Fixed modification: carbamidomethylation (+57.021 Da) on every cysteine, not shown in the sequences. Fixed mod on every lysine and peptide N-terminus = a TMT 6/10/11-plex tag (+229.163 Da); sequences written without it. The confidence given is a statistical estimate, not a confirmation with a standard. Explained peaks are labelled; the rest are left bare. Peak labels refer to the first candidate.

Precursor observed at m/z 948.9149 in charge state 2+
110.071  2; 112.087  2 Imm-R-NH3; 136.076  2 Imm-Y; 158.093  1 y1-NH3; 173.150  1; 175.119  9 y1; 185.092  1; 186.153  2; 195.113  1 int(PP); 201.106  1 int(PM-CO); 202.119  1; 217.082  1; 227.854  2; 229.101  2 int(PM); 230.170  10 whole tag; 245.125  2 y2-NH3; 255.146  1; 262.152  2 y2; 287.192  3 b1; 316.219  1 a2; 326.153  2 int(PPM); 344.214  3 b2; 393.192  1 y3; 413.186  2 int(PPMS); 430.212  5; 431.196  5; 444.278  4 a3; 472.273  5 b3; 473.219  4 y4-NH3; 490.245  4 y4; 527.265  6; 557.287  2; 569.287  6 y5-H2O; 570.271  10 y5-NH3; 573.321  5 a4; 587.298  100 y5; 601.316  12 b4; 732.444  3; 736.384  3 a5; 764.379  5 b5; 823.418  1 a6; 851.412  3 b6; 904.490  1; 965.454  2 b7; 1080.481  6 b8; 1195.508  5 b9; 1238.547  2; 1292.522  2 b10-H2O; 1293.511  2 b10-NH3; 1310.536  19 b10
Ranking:
* GGQEYSNDDDPPMSR (firm, 99%)
Matched intensity: 87%
Source protein: RE70333p (cg1316, Q9VZE4)
Protein positions: 15-29
Precursor neutral mass: 1895.815 Da
Residues the ladder does not order: none

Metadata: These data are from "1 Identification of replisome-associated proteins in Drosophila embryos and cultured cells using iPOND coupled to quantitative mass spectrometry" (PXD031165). The sample was prepared from Drosophila melanogaster. Experimental condition: extract: iPOND streptavidin pull-down of EdU-labelled nascent chromatin; multiplexed conditions: EdU pulse and thymidine chase replicates. The digesting enzyme was trypsin. Spectra were acquired by HCD fragmentation.